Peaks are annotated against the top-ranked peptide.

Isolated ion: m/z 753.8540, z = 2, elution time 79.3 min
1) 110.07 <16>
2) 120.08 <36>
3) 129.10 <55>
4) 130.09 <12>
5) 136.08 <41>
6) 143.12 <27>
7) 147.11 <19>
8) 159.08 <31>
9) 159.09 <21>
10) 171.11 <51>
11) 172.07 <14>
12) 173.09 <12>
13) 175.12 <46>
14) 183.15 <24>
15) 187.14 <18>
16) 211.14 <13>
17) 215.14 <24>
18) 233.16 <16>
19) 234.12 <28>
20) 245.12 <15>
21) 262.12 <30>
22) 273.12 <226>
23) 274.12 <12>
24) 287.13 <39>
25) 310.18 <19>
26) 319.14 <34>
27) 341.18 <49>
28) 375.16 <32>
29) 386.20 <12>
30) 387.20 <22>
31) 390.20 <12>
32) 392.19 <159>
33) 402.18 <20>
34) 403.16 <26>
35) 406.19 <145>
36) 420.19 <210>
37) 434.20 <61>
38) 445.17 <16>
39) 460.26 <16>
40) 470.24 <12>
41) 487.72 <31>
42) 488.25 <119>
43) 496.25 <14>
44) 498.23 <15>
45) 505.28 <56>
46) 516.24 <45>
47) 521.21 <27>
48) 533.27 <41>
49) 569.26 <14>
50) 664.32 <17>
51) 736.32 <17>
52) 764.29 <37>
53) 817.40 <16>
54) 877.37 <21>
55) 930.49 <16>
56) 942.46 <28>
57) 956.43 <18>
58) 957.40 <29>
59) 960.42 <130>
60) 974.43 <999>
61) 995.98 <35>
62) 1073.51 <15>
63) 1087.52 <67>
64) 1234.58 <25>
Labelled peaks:
120.08 F immonium
159.08 b2
172.07 internal GN
175.12 y1
183.15 internal IP-CO
211.14 internal IP
234.12 internal NF-CO
245.12 a3
262.12 internal NF
273.12 b3
319.14 internal GNF
392.19 a4
402.18 b4-H2O
403.16 b4-NH3
406.19 y3
420.19 b4
487.72 y8++
505.28 a5
516.24 b5-NH3
521.21 y4
533.27 b5
764.29 y6
877.37 y7
956.43 y8-H2O
957.40 y8-NH3
974.43 y8
1087.52 y9
1234.58 y10
Possible peptides:
  TGNFIPINEDGC(pam)R - 75%

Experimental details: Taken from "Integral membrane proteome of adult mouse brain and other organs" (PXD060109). organism=Mus musculus. Sample conditions: genotype: wild type; material: bladder; extract: integral membrane fraction (carbonate-extracted); time: adult. Digestion protease: trypsin.